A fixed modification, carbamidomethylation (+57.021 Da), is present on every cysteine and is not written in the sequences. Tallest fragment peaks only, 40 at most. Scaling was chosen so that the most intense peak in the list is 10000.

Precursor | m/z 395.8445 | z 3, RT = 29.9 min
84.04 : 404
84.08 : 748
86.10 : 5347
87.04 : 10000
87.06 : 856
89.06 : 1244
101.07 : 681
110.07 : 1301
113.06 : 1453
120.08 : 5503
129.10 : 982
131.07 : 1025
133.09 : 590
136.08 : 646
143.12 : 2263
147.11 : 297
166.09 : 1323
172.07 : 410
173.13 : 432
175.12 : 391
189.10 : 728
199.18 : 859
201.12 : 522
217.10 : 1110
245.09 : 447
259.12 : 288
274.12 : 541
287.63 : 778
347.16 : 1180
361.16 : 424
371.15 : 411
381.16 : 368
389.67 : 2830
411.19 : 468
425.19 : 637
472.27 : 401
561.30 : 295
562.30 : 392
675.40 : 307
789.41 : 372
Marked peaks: 84.04 (imm. Q-NH3) | 87.06 (imm. N) | 101.07 (imm. Q) | 110.07 (imm. H) | 120.08 (imm. F) | 166.09 (y1) | 259.12 (b4++) | 287.63 (b5++) | 361.16 (b6++) | 371.15 (b3-H2O) | 381.16 (b7-NH3++) | 389.67 (b7++) | 425.19 (b8++)
Top hit: HNHQGFGAGNF 99%
Modifications: none
Formula: C52H68N18O15
Monoisotopic mass: 1184.5112 Da
Intensity explained: 32%
Precursor neutral mass: 1184.512 Da

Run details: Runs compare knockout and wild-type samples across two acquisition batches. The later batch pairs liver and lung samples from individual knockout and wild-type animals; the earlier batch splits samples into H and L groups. The sample: material: liver. The protease here was trypsin. Fragmentation by HCD.